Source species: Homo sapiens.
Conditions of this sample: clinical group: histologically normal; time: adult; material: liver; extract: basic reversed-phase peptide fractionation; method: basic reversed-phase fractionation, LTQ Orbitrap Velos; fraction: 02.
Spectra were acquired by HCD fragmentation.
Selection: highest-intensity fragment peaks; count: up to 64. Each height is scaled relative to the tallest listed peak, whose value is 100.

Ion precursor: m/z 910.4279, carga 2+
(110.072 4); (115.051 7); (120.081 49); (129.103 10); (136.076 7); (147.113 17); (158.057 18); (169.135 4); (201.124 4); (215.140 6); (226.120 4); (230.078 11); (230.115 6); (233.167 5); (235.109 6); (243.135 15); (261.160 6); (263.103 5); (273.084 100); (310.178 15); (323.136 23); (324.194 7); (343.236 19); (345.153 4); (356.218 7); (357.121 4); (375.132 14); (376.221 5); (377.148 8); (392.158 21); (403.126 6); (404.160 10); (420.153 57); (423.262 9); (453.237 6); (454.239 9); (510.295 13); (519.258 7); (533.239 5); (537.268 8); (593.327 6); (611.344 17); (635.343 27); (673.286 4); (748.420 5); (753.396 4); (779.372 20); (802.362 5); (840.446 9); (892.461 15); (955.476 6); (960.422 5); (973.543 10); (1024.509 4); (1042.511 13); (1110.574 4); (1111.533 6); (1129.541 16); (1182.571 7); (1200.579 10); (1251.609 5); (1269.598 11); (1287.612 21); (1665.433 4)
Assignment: [+43.0058]-NDFLSASSDTQTSLYK
Posterior probability: 0.99
Runners-up: n/a
Backbone bonds with an ion: 14 of 15; Protein: Hydroxymethylglutaryl-CoA synthase, mitochondrial (HMGCS2, P54868); Residues: 318-333; Order not shown by the fragments: T10-Q11
Assignments:
ion	m/z
F immonium	120.081
y1-H2O	129.103
Y immonium	136.076
y1	147.113
b1	158.057
internal-LS	201.124
internal-TQ	230.115
internal-FL-CO	233.167
internal-DF-CO	235.109
internal-FL	261.160
internal-DF	263.103
b2	273.084
y2	310.178
a3	392.158
b3-NH3	403.126
b3	420.153
y3	423.262
y4	510.295
b4	533.239
y5-H2O	593.327
y5	611.344
y7	840.446
y8	955.476
y9	1042.511
y10-H2O	1111.533
y10	1129.541
y11-H2O	1182.571
y11	1200.579
y12-H2O	1269.598
y12	1287.612